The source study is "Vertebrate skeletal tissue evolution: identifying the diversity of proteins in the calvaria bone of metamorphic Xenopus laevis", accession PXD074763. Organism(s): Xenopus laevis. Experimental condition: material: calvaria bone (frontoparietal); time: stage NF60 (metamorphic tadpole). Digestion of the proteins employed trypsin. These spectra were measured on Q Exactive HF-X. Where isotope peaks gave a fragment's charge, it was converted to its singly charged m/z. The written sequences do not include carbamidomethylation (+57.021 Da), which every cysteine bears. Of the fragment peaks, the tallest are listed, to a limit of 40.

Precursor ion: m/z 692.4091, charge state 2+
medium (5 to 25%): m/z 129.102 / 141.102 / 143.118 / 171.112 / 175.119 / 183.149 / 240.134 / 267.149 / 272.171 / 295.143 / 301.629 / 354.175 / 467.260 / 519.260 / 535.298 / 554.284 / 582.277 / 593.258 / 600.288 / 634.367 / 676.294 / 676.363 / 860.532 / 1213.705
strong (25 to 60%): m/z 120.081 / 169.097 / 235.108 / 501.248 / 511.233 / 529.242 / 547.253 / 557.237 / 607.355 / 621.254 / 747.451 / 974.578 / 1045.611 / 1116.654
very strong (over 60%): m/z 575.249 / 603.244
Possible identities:
* GIPAANLLVNVFR (firm, 99%)
Modifications: none | Elemental formula: C64H106N18O16 | Error: +0.2 ppm | Cleavages seen: 9 of 12 | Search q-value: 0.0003 | Measured neutral mass: 1382.804 Da | Order taken from the database: G1-I2, N10-F12
Peak annotations: 175.119 (y1+), 535.298 (y4+), 634.367 (y5+), 747.451 (y6+), 860.532 (y7+), 974.578 (y8+), 1045.611 (y9+), 1116.654 (y10+), 1213.705 (y11+), 607.355 (y11++), 171.112 (b2+), 143.118 (a2+), 240.134 (int. PAA), 354.175 (int. PAAN), 467.260 (int. PAANL), 120.081 (imm. F)